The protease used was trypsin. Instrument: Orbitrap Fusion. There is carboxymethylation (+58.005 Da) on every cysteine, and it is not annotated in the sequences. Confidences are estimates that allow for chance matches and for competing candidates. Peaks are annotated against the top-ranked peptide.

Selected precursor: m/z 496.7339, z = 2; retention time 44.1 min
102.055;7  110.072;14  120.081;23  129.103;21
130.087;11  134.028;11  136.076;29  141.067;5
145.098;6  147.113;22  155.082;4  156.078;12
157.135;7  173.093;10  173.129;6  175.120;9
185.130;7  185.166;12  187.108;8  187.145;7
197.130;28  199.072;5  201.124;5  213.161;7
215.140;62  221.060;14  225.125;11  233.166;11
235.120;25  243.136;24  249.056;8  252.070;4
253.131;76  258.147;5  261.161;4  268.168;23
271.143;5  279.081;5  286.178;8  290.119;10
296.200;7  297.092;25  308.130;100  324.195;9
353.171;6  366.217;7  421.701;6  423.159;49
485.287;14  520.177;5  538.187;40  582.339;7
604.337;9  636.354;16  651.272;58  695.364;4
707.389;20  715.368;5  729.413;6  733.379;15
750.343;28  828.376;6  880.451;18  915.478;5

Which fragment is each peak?
102.055 a1; 129.103 y1-H2O; 130.087 y1-NH3; 147.113 y1; 185.166 int(LV-CO); 213.161 int(LV); 215.140 a2; 225.125 b2-H2O; 243.136 b2; 290.119 y2-H2O; 308.130 y2; 324.195 b3-H2O; 423.159 y3; 520.177 y4-H2O; 538.187 y4; 651.272 y5; 750.343 y6

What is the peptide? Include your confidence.
ELVLDN[Deamidated]CK
Match confidence: 99%

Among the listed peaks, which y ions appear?
y1, y2, y3, y4, y5 and y6.